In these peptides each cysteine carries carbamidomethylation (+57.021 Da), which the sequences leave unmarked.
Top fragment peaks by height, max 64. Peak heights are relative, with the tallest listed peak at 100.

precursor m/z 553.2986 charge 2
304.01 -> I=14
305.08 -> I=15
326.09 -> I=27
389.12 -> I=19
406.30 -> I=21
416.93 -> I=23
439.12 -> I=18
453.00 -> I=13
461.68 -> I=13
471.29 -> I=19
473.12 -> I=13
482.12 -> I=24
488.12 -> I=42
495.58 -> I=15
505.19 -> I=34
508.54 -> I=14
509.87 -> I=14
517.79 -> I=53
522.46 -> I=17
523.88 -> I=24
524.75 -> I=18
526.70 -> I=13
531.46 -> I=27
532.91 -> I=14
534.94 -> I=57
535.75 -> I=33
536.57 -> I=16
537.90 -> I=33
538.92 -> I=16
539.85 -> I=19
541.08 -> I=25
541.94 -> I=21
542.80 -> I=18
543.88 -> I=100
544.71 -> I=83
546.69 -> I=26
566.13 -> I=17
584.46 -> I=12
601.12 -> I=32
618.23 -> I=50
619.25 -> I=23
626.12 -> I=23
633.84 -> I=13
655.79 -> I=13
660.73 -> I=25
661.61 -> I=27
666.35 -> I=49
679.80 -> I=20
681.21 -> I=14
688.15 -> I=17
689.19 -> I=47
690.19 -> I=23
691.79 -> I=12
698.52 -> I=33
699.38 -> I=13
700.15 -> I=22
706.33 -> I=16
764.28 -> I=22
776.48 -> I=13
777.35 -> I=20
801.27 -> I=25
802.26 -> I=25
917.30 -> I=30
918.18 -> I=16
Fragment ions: y3+ +SAK at 305.08, y5+ +VT at 505.19, y6+ +I at 618.23, y7+ +A at 689.19, y9+ +DI at 917.30, b3+ +GMD at 304.01, b4+ +I at 416.93, b5+ +A at 488.12, b6+ +I at 601.12, b7+ +V at 700.15, b8+ +T at 801.27, a4+ or y4-NH3+ at 389.12, precursor-H2O++ at 543.88, y6+ isotope at 619.25, y7+ isotope at 690.19, y9+ isotope at 918.18
Ranking:
1. GMDIAIVTSAK	firm
Modified residues: none
Explained intensity: 32%
Bond coverage: 7 of 10
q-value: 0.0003
Source protein: Large ribosomal subunit protein uL5c (KP509_16G001900, A0A8T2SZ40)
Protein's organism: Ceratopteris richardii

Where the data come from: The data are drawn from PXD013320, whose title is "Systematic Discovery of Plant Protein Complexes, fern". The material is from Ceratopteris richardii. The sample: run type: fraction series; material: frond extract; extract: native extract, size exclusion chromatography. Digestion of the proteins employed trypsin. Recorded on Orbitrap Fusion. Fragment tolerance: 0.5 m/z.